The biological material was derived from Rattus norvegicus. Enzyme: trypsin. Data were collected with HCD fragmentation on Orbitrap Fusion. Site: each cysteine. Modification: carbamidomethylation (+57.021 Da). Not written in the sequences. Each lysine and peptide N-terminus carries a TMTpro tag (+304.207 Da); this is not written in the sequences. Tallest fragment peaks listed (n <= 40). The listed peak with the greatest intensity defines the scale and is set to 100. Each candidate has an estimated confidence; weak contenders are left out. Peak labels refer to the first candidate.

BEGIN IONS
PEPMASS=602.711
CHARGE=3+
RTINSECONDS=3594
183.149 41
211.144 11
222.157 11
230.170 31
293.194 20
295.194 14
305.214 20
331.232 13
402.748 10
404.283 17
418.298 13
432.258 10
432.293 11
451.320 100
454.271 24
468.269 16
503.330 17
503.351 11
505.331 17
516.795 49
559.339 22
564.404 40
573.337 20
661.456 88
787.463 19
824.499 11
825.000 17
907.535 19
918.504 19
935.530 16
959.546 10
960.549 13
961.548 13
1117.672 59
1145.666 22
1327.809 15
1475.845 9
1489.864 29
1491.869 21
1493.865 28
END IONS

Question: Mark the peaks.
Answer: y1 = 451.320, y2 = 564.404, y3 = 661.456, y3 2+ = 331.232, b1 = 418.298, b4 2+ = 402.748, b5 = 935.530, b5 2+ = 468.269, b6 2+ = 516.795, b7 = 1145.666, b7 2+ = 573.337, b4-NH3 = 787.463, b5-NH3 = 918.504, a5 = 907.535, a7 = 1117.672, PL-CO internal = 183.149, PL internal = 211.144, tag ion = 305.214

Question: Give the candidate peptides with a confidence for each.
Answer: LRETMPLPLK, probability 0.99

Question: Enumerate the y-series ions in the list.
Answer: y1, y2 and y3.

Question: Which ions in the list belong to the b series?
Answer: b1, b4, b5, b6 and b7.

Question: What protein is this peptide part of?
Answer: Regulator of G-protein signaling 7-binding protein (Rgs7bp, Q5FVH8), residues 216 to 225.